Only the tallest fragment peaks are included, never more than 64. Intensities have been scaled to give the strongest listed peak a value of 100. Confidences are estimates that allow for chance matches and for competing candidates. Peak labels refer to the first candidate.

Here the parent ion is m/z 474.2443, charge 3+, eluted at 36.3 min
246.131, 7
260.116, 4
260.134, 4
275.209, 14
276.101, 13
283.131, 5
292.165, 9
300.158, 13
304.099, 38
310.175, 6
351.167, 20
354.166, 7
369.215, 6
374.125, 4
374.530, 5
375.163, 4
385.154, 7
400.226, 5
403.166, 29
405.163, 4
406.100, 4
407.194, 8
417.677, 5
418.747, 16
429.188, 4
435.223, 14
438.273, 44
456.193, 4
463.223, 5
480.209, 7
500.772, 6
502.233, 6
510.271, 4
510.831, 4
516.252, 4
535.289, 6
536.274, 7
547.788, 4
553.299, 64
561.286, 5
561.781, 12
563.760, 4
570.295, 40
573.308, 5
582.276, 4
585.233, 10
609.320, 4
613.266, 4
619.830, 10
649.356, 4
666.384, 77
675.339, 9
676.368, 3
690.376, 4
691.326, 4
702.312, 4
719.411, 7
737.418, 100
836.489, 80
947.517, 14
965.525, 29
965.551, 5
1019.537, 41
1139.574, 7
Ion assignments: y2 +KK (275.209); y3 +Y (438.273); y4 +D (553.299); y5 +L (666.384); y6 +A (737.418); y6^2 (369.215); y7 +V (836.489); y7^2 (418.747); y8 +E (965.525); y9 +C[+71.0371] (1139.574); y9^2 (570.295); y10^2 +V (619.830); b4 (456.193); b5 +E (585.233); y4-H2O (535.289); y4-NH3 (536.274); y5-NH3 (649.356); y6-H2O (719.411); y8-H2O (947.517); y9-H2O^2 (561.286); y9-NH3^2 (561.781); int C[+71.0371]E-CO (276.101); int YK (292.165); int EVA (300.158); int C[+71.0371]E (304.099); int VC[+71.0371]E-H2O (385.154); int VC[+71.0371]E (403.166); int DYK (407.194); int ALDY (463.223); int VC[+71.0371]EV (502.233)
Candidate peptides:
1. [-18.0106]-EAVC[+71.0371]EVALDYKK - more likely than not

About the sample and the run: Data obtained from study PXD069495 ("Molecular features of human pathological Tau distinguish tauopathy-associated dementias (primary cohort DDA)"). The sample was taken from Homo sapiens. Sample conditions: material: cerebral cortex; clinical group: chronic traumatic encephalopathy; extract: sarkosyl-insoluble fraction. The digestion used trypsin. The mass spectrometer was timsTOF Pro.